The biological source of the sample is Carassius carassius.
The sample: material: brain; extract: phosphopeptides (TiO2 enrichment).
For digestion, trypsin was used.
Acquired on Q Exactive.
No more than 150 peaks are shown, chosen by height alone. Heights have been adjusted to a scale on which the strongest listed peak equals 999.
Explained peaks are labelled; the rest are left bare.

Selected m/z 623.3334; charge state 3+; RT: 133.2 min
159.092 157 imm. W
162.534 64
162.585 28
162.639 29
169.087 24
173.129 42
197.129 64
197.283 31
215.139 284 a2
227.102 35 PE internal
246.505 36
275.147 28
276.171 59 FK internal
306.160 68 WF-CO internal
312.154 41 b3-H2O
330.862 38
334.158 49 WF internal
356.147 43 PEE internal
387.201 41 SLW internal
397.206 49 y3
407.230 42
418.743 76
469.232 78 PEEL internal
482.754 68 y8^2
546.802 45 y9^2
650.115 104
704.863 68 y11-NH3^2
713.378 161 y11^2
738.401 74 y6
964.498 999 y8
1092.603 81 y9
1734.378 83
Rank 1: EISLWFKPEELVSYK
Confidence in the match: 90%
Other possibilities: none found
PTMs: none
Elemental formula: C90H134N18O25
Calculated mass: 1866.9768 Da
Bonds covered: 5 of 14